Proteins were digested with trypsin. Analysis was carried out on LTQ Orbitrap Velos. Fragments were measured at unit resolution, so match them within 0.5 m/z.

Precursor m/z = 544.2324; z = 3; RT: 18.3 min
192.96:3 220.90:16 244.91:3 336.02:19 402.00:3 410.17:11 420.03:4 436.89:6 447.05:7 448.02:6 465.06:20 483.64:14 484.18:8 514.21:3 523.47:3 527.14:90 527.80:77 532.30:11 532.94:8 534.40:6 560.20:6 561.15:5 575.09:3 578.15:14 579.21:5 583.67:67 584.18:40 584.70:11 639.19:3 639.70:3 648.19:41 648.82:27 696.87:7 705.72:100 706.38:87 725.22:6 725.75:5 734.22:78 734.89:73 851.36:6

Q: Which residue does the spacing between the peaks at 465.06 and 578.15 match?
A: The difference is 113.09, which corresponds to leucine or isoleucine (L/I), residue mass 113.08.

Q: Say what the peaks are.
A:
| m/z | ion |
|---|---|
| 410.17 | y7++ |
| 483.64 | y8++ +F |
| 527.14 | y9++ +S |
| 583.67 | y10++ +I |
| 648.19 | y11++ +E |
| 705.72 | y12++ +D |
| 734.22 | y13++ +G |
| 220.90 | b2+ +YG |
| 336.02 | b3+ +D |
| 465.06 | b4+ +E |
| 578.15 | b5+ +I |
| 447.05 | b4-H2O+ |
| 560.20 | b5-H2O+ |
| 192.96 | a2+ |
| 579.21 | b5+ iso1 |

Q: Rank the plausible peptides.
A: YGDEISFSCHETSR
Conf.: 99%

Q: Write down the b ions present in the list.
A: b2, b3, b4 and b5.

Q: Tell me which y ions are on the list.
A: y7, y8, y9, y10, y11, y12 and y13.

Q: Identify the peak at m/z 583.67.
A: Identity of m/z 583.67: y10++ - the last 10 residues (ISFSCHETSR), charge 2+.